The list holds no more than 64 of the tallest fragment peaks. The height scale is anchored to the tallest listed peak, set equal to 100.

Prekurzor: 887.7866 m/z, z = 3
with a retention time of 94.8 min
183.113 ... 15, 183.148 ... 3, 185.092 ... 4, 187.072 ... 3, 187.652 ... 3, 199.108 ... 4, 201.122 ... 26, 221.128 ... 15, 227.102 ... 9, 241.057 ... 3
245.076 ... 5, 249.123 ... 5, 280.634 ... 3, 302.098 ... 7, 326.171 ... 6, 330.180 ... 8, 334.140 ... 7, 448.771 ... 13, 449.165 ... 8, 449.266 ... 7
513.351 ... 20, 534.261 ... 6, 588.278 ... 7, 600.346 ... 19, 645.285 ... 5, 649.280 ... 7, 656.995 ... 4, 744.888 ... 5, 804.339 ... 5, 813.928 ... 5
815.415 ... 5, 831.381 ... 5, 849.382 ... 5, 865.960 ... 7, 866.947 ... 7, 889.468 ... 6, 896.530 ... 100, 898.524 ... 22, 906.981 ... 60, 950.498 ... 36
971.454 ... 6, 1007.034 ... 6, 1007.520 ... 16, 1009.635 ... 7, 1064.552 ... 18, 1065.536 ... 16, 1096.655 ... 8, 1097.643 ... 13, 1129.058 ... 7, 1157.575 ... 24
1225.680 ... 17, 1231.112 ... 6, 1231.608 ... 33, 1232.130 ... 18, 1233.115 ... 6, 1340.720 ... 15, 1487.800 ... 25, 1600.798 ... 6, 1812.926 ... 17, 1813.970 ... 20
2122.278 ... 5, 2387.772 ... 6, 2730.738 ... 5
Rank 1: VTFGEDLSPEVFDESLPANTPLRK
Estimated confidence: very high, 99%
Modified residues: none | Chemical formula: C119H185N29O40 | Calculated monoisotopic mass: 2660.3334 Da | Measured neutral mass: 2660.338 Da
What each peak is: 513.351 = y4 | 896.530 = y8 | 448.771 = y8 2+ | 1009.635 = y9 | 1096.655 = y10 | 1225.680 = y11 | 1340.720 = y12 | 1487.800 = y13 | 1812.926 = y16 | 906.981 = y16 2+ | 950.498 = y17 2+ | 1007.034 = y18 2+ | 1064.552 = y19 2+ | 1129.058 = y20 2+ | 1157.575 = y21 2+ | 1231.112 = y22 2+ | 201.122 = b2 | 534.261 = b5 | 649.280 = b6 | 849.382 = b8 | 183.113 = b2-H2O | 330.180 = b3-H2O | 831.381 = b8-H2O | 185.092 = internal-SP | 187.072 = internal-GE | 199.108 = internal-TP | 221.128 = internal-TF-CO | 227.102 = internal-PE | 245.076 = internal-ED | 249.123 = internal-TF | 302.098 = internal-GED | 326.171 = internal-PEV | 334.140 = internal-FGE | 449.165 = internal-FGED

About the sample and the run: Sample source (organism): Homo sapiens. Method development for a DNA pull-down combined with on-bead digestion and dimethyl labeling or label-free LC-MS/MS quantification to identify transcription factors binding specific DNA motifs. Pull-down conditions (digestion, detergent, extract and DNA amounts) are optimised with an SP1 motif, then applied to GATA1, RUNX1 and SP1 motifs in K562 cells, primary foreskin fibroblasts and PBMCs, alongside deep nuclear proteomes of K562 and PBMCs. The sample: method: label-free. The protein sample was treated with trypsin for digestion. For these spectra the fragmentation method was HCD.